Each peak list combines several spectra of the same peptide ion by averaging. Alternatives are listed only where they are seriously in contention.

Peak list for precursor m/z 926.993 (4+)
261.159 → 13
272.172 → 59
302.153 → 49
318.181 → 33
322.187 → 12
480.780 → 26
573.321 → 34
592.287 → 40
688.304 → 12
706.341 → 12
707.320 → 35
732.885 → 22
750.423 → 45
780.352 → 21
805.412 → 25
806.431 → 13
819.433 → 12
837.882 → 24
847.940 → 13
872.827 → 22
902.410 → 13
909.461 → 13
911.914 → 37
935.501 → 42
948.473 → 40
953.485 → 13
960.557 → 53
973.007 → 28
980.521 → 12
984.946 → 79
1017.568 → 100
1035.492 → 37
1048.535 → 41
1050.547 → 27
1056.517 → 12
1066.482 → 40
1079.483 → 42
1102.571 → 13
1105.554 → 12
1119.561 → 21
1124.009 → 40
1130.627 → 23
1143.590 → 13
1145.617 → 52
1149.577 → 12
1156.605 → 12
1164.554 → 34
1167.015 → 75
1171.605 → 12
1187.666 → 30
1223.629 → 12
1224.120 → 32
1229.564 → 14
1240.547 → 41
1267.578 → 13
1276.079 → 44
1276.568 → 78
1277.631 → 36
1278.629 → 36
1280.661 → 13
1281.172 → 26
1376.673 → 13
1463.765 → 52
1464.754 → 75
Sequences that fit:
1) FILSNGHASMLLYSLLHLTGYDLPLEELKNFR (high, 90%)
Chemical formula: C172H266N42O47S
Calculated monoisotopic mass: 3703.9436 Da
From protein: Transketolase 2 (tktB, P33570)
Stretches of unproven order: F1-I2, L3-L11, L12-L16, H17-L18, T19-D22, P24-L25, E26-N30, F31-R32
Peak assignments: 261.159: b2; 322.187: y2; 573.321: y9^2+; 847.940: y14^2+; 909.461: b9-H2O; 935.501: y7; 973.007: y16^2+; 1143.590: a11; 1145.617: y9; 1171.605: b11; 1224.120: b22^2+; 1280.661: b23^2+; 1281.172: b23^2+ isotope

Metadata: Derived from Escherichia coli. The fragments were produced by HCD.